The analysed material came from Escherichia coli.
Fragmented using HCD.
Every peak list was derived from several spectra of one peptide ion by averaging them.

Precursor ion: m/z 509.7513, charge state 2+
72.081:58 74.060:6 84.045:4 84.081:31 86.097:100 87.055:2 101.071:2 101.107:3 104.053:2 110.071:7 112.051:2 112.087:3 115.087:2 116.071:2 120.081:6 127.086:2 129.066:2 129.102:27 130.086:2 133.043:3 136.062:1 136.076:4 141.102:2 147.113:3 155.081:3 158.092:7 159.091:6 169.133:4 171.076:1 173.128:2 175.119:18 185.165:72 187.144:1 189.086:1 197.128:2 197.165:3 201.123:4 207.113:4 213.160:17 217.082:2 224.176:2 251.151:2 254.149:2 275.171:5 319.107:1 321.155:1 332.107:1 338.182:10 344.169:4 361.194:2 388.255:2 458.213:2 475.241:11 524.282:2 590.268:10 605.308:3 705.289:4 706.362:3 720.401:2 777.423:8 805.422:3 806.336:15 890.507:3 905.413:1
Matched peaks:
mz,ion
175.119,y1 +R
361.194,y2 +W
475.241,y3 +N
590.268,y4 +D
705.289,y5 +D
806.336,y6 +T
905.413,y7 +V
213.160,b2 +LV
158.092,y1-NH3
344.169,y2-NH3
458.213,y3-NH3
185.165,a2
173.128,internal VT-CO
189.086,internal TD-CO
201.123,internal VT
217.082,internal TD
332.107,internal TDD
72.081,imm(V)
74.060,imm(T)
86.097,imm(L/I)
87.055,imm(N)
112.087,imm(R-NH3)
159.091,imm(W)
Peptide: LVTDDNWR
Match confidence: very high, 99%
Cleavages seen: 7 of 7